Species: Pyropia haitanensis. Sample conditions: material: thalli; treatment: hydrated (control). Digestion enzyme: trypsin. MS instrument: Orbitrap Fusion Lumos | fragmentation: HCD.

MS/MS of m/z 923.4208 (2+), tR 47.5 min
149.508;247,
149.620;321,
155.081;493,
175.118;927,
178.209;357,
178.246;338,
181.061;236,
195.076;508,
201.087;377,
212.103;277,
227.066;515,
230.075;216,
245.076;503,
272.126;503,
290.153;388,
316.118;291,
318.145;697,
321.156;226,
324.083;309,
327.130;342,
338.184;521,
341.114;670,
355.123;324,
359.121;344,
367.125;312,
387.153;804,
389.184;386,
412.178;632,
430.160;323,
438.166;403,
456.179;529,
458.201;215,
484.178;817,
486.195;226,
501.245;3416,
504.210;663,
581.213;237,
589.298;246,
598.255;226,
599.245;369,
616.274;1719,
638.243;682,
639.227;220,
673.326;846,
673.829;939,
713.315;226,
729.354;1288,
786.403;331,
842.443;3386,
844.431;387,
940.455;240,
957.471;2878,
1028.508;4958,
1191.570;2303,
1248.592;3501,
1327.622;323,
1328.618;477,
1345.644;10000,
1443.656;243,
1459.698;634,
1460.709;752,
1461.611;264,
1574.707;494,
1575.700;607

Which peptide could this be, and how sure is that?
- AAEDNPGYADLIDYYR - 99%

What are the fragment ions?
1345.644 y(11)
1028.508 y(8)
1248.592 y(10)
501.245 y(3)
842.443 y(6)
957.471 y(7)
1191.570 y(9)
616.274 y(4)
729.354 y(5)
673.829 y(11)²⁺ 13C
175.118 y(1)
673.326 y(11)²⁺
387.153 b(4)
1460.709 y(12) 13C
318.145 internal-PGY
638.243 b(7)-NH3
504.210 internal-PGYAD
1459.698 y(12)
1575.700 y(13) 13C
338.184 y(2)
227.066 internal-ED-H2O
245.076 internal-ED
272.126 b(3)
1574.707 y(13)
155.081 internal-PG
1328.618 y(11)-NH3
389.184 internal-PGYA
201.087 internal-AE
599.245 y(4)-NH3
359.121 internal-EDN
327.130 internal-DNP
430.160 internal-AEDN
1327.622 y(11)-H2O
212.103 internal-NP
940.455 y(7)-NH3
581.213 b(6)-NH3
321.156 y(2)-NH3
598.255 b(6)
230.075 internal-DN

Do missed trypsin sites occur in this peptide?
No.

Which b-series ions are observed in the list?
b3, b4 and b6.

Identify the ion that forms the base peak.
m/z 1345.644 is due to y(11), that is, the last 11 residues (PGYADLIDYYR), charge 1+.